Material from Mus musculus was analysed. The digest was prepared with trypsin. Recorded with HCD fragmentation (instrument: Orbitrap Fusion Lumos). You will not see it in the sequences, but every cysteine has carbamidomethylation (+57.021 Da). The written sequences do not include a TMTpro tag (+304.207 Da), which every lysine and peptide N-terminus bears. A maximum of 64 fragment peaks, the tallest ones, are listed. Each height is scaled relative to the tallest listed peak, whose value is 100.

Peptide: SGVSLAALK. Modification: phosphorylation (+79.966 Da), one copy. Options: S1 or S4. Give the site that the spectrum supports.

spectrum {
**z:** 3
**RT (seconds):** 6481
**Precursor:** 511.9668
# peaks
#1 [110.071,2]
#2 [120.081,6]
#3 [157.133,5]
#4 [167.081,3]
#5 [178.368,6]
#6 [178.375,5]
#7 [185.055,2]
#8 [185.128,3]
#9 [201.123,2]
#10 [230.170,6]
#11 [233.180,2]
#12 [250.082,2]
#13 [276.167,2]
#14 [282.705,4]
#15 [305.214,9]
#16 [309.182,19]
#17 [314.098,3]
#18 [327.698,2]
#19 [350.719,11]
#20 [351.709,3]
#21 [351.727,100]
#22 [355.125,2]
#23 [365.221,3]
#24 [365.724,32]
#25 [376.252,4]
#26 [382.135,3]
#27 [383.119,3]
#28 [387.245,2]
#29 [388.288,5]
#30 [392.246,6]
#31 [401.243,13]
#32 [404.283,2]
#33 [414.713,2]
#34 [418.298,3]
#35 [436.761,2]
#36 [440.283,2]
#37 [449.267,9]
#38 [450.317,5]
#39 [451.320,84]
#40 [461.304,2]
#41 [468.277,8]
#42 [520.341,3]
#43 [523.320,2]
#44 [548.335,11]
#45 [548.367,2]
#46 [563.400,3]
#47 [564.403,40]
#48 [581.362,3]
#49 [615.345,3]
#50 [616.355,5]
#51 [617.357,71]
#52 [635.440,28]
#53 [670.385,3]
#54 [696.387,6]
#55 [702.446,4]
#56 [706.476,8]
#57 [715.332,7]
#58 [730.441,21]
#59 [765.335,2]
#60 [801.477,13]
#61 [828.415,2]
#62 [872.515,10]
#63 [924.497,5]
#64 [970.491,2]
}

Site assignment: S4 (SGVS(ph)LAALK). Looking at b_1 at 392.246, b_2 at 449.267 and b_3 at 548.335, the match is with S4, not with S1.

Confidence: confident, 99%
Assigned peaks: LA-28 internal 157.13; LA internal 185.13; y_2^2 282.71; cleaved tag 305.21; b_1 392.25; b_2 449.27; y_1 451.32; a_3 520.34; b_3 548.34; y_2 564.40; b_4-98 617.36; y_3 635.44; y_4 706.48; b_4 715.33; b_5-98 730.44; b_6-98 801.48; b_5 828.42; b_7-98 872.52; b_7 970.49